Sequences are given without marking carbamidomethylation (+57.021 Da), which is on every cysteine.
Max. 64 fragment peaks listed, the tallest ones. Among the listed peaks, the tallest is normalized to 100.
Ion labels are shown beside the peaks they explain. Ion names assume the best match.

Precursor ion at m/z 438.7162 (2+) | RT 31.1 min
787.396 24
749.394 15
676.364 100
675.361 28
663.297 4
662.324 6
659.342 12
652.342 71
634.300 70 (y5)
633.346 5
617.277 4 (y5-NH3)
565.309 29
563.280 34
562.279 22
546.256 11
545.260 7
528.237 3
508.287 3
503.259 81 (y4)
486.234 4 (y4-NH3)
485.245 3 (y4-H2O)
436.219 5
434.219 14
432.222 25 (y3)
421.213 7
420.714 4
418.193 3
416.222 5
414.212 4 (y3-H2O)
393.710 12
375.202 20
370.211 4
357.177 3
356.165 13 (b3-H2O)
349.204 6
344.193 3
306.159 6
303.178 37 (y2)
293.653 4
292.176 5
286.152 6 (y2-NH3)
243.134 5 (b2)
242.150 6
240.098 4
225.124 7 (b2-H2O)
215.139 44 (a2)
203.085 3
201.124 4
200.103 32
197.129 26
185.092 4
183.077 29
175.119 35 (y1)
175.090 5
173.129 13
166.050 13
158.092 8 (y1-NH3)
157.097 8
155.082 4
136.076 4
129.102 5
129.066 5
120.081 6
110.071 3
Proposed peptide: ELMAEQR
Probability: 0.99
Competing matches: none
Modified residues: none; Elemental formula: C35H61N11O13S; Calculated mass: 875.4171 Da; Mass error: +0.8 ppm; Intensity explained: 35%; Backbone bonds with an ion: 5 of 6; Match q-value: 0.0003; Protein: Alanine--tRNA ligase (alaS, P9WFW7); Residues: 428-434; Protein's organism: Mycobacterium tuberculosis; Observed mass: 875.418 Da
Likely interfering peptide: GAPSGAYVR (2+), giving b2 129.066, y4 508.287, y5 565.309, y6 652.342, y7 749.394

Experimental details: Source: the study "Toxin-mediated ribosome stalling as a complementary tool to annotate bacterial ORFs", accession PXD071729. Sample from Mycobacterium tuberculosis H37Rv. The digest was prepared with trypsin. The mass spectrometer was Orbitrap Eclipse.